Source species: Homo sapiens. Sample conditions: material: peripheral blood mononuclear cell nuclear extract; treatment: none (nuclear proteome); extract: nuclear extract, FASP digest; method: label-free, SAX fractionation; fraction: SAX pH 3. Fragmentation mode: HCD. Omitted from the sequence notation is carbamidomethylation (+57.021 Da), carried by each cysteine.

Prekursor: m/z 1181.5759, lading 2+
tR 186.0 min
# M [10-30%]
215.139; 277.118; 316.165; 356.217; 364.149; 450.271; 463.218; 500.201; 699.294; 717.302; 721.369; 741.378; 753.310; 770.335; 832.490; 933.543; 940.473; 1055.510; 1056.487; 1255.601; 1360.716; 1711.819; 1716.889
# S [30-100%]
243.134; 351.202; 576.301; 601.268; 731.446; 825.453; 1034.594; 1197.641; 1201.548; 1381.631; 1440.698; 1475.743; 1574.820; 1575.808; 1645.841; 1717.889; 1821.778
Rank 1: TTEDAQAAVDYYTTTPALVFGK
Posterior probability: 0.99
PTMs: none
Chemical formula: C106H160N24O37
Calculated monoisotopic mass: 2361.1376 Da
Precursor mass error: -0.2 ppm
Share of listed intensity explained: 47%
Protein: Matrin-3 (MATR3, P43243)
Location: 443-464
Measured neutral mass: 2361.137 Da
Assignments: 351.202 -> y3, 450.271 -> y4, 731.446 -> y7, 832.490 -> y8, 933.543 -> y9, 1034.594 -> y10, 1197.641 -> y11, 1360.716 -> y12, 1475.743 -> y13, 1574.820 -> y14, 1645.841 -> y15, 1716.889 -> y16, 717.302 -> b7, 500.201 -> b5-H2O, 699.294 -> b7-H2O, 770.335 -> b8-H2O, 1717.889 -> y16 13C